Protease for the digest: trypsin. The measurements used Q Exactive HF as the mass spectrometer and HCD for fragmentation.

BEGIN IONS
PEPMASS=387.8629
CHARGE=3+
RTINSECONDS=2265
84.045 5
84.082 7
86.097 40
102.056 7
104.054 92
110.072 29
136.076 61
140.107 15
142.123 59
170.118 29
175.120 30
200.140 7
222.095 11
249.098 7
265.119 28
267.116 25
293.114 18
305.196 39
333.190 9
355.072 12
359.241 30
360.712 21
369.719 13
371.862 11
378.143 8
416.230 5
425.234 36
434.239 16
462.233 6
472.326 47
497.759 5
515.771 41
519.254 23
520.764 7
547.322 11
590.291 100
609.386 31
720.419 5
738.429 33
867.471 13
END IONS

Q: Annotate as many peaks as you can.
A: 175.120 y(1) +R; 359.241 y(2) +K(+56.03); 472.326 y(3) +L; 609.386 y(4) +H; 305.196 y(4)^2; 738.429 y(5) +E; 369.719 y(5)^2; 867.471 y(6) +E; 434.239 y(6)^2; 515.771 y(7)^2 +Y; 720.419 y(5)-H2O; 360.712 y(5)-H2O^2; 425.234 y(6)-H2O^2; 267.116 a(2); 265.119 int YE-CO; 293.114 int YE; 84.045 imm(E-H2O); 86.097 imm(L/I); 102.056 imm(E); 104.054 imm(M); 110.072 imm(H); 136.076 imm(Y)

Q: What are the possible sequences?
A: MYEEHLK(+56.03)R
Assignment confidence: 90%

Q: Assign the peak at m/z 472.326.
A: That peak, m/z 472.326, is y(3): the last 3 residues (LKR), charge 1+.

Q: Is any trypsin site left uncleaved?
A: Missed cleavages: none.

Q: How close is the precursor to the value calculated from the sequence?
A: We calculate m/z 387.8622, so the error is +1.8 ppm.

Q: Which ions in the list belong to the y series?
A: y1, y2, y3, y4, y5, y6 and y7.